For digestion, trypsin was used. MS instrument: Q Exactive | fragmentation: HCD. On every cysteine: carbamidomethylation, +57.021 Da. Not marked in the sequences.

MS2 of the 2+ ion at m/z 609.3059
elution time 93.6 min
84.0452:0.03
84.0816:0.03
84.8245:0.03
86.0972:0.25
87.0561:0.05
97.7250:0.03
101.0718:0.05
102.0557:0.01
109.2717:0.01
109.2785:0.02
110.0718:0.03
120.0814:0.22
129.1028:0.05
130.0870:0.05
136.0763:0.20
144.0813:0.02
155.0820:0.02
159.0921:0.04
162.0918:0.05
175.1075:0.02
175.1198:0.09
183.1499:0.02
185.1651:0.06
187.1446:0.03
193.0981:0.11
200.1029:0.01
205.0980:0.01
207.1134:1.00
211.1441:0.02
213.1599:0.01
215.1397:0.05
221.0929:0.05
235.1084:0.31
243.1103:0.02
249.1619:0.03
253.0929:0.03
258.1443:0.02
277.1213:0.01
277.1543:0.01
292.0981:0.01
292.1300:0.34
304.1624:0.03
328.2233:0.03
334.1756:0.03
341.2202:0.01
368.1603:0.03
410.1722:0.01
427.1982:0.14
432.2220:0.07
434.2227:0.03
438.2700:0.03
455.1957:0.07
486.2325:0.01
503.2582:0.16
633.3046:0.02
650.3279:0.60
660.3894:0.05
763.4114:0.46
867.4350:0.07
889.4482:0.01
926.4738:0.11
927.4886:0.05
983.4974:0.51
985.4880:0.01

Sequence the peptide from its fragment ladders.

At charge 2+, a precursor m/z of 609.3059 gives a neutral mass of 1216.597 Da.

Starting from water plus a proton (19.018), the y series reads from the C-terminus:
y1 175.1198: +156.1020 = R
y2 304.1624: +129.0426 = E
y3 432.2220: +128.0596 = Q
y4 503.2582: +71.0362 = A
y5 650.3279: +147.0697 = F
y6 763.4114: +113.0835 = L/I
y7 926.4738: +163.0624 = Y
y8 983.4974: +57.0236 = G
Gap from the last y ion to MH+: 234.11 = maybe A + Y, or F + S, or H + P; order not shown

With a proton (1.007) as the starting point, the b ladder from the N-terminus reads:
b2 235.1084: +234.1011 = maybe A + Y, or F + S, or H + P; order not shown
b3 292.1300: +57.0216 = G
b4 455.1957: +163.0657 = Y

These steps get as far as <gap 234.1011>GYLFAQER, leaving the gaps open. Each L may be isoleucine.

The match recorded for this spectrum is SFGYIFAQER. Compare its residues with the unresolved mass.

234.1011: SF, 234.100 by calculation
Calculated mass 1216.588 Da; observed 1216.597 Da.

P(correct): 99%
Fragment matches: 84.0452: E-H2O immonium, 86.0972: L/I immonium, 101.0718: Q immonium, 102.0557: E immonium, 120.0814: F immonium, 136.0763: Y immonium, 175.1198: y1, 193.0981: internal-GY-CO, 200.1029: internal-AQ, 205.0980: internal-FG, 207.1134: a2, 221.0929: internal-GY, 235.1084: b2, 249.1619: internal-YI-CO, 277.1543: internal-YI, 292.1300: b3, 304.1624: y2, 334.1756: internal-GYI, 368.1603: internal-FGY, 427.1982: a4, 432.2220: y3, 455.1957: b4, 486.2325: y4-NH3, 503.2582: y4, 633.3046: y5-NH3, 650.3279: y5, 763.4114: y6, 926.4738: y7, 983.4974: y8